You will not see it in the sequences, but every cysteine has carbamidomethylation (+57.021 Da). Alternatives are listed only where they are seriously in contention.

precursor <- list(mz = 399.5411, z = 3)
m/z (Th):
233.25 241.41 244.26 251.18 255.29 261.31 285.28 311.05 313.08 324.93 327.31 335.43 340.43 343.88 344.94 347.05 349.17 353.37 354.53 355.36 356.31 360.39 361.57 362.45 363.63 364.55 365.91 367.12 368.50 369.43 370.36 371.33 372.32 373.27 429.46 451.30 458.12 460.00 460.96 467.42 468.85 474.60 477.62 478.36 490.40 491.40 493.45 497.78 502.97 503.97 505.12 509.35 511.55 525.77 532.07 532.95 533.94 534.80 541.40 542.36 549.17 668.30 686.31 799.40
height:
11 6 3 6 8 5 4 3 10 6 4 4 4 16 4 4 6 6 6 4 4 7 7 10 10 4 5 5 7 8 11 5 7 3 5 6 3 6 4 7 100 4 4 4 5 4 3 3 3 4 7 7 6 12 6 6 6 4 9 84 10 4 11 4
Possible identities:
1. IFHIHAESDK | very high, 99%
PTMs: none
Theoretical neutral mass: 1195.5986 Da
Precursor error: +2.4 ppm
Intensity explained: 50%
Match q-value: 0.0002
Species: Drosophila melanogaster
Measured neutral mass: 1195.601 Da
Fragment matches: 233.25 a2 | 313.08 y8^3 | 343.88 y6^2 | 349.17 y3 | 370.36 a3 | 468.85 y8^2 | 478.36 y4 | 525.77 b9^2 | 542.36 y9^2 | 549.17 y5 | 686.31 y6 | 799.40 y7

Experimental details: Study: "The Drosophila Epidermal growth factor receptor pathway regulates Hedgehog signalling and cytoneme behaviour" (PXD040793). Taxon: Drosophila melanogaster. The sample: material: whole larvae; genotype: act-Gal4, Gal80ts > UAS-Ihog-RFP; treatment: RFP-Trap pull-down of Ihog-RFP; time: 18 h transgene expression; extract: RFP-Trap immunoprecipitate. Cleavage enzyme: trypsin. Setup: LTQ Orbitrap Velos, CID. Fragment m/z values are accurate only to about 0.5.